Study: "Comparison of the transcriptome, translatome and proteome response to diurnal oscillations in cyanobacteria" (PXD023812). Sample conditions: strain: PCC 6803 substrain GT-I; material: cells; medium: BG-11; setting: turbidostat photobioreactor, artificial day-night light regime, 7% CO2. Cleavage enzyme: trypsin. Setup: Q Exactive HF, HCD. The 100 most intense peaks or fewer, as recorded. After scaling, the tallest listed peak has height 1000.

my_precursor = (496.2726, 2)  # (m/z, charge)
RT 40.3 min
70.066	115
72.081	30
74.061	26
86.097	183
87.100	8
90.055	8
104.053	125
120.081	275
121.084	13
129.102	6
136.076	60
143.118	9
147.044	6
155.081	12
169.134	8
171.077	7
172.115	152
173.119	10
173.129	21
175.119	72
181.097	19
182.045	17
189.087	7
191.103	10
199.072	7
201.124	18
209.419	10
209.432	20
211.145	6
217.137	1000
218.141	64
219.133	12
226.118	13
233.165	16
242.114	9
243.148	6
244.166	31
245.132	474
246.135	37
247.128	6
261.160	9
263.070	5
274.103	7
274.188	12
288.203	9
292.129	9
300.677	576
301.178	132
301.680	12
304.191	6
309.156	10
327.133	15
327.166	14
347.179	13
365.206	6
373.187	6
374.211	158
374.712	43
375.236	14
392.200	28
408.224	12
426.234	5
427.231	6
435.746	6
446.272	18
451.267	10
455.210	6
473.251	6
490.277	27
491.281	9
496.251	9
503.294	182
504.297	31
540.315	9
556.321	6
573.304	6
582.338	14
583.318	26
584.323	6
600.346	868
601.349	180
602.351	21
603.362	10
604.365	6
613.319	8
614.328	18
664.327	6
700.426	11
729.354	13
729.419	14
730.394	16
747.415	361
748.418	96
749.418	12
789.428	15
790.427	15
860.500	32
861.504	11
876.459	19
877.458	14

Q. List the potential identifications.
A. MIFPGATVR
Probability correct: 99%

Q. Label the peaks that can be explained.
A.
70.07: Imm-P
72.08: Imm-V
74.06: Imm-T
86.10: Imm-L/I
87.10: Imm-L/I isotope
104.05: Imm-M
120.08: Imm-F
121.08: Imm-F isotope
155.08: PG internal
173.13: TV-28 internal
175.12: y(1)
201.12: TV internal
217.14: a(2)
218.14: a(2) isotope
226.12: PGA internal
233.17: IF-28 internal
243.15: y(5)-18^2+
245.13: b(2)
246.14: b(2) isotope
261.16: IF internal
274.19: y(2)
300.68: y(6)^2+
301.18: y(6)^2+ isotope
301.68: y(6)^2+ 2nd isotope
327.17: PGAT internal
365.21: y(7)-18^2+
373.19: FPGA internal
374.21: y(7)^2+
374.71: y(7)^2+ isotope
375.24: y(3)
392.20: b(3)
426.23: PGATV internal
446.27: y(4)
503.29: y(5)
504.30: y(5) isotope
582.34: y(6)-18
583.32: y(6)-17
584.32: y(6)-17 isotope
600.35: y(6)
601.35: y(6) isotope
602.35: y(6) 2nd isotope
730.39: y(7)-17
747.42: y(7)
748.42: y(7) isotope
749.42: y(7) 2nd isotope
860.50: y(8)
861.50: y(8) isotope

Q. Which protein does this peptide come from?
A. Ssl0352 protein (ssl0352, P74795), residues 1 to 9.

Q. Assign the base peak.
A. The ion at m/z 217.137 is a(2), corresponding to the first 2 residues (MI), charge 1+, minus CO.